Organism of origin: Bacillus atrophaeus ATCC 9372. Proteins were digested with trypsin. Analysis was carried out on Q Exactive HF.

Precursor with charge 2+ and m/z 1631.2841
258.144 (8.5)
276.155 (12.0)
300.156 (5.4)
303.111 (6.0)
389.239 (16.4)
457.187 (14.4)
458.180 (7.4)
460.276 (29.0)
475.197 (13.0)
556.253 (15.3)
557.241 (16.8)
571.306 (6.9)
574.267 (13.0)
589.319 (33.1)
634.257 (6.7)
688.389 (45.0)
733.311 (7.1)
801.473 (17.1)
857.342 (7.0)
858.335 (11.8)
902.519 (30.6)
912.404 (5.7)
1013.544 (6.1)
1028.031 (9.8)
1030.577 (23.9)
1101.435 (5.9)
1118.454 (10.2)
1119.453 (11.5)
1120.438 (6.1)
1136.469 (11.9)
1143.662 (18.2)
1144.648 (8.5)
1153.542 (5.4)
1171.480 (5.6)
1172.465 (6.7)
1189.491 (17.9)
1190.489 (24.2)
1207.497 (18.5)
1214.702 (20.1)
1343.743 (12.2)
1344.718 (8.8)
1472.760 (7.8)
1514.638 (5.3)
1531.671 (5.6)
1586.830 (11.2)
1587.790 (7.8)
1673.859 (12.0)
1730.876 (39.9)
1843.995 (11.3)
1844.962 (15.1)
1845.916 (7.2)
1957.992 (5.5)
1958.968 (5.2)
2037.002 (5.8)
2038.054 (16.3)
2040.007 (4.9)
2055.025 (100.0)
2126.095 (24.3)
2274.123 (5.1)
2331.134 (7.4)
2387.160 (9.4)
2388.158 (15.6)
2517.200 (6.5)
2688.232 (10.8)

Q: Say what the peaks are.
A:
276.155	y2 +EK
389.239	y3 +I
460.276	y4 +A
589.319	y5 +E
688.389	y6 +V
801.473	y7 +I
902.519	y8 +T
1030.577	y9 +Q
1143.662	y10 +L
1214.702	y11 +A
1343.743	y12 +E
1586.830	y14 +NE
1673.859	y15 +S
1730.876	y16 +G
1957.992	y18 +NL
1028.031	y19^2 +P
2126.095	y20 +A
303.111	b3 +GMN
475.197	b5 +TA
574.267	b6 +V
1136.469	b12
1207.497	b13 +A
1531.671	b16 +PNL
258.144	y2-H2O
571.306	y5-H2O
1013.544	y9-NH3
2038.054	y19-NH3
457.187	b5-H2O
556.253	b6-H2O
557.241	b6-NH3
857.342	b9-H2O
858.335	b9-NH3
1118.454	b12-H2O
1119.453	b12-NH3
1189.491	b13-H2O
1190.489	b13-NH3
1514.638	b16-NH3
300.156	internal VEA

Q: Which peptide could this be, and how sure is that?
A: {"GMNTAVGDEGGFAPNLGSNEEALQTIVEAIEK": "high"}

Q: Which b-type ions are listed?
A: b3, b5, b6, b12, b13 and b16.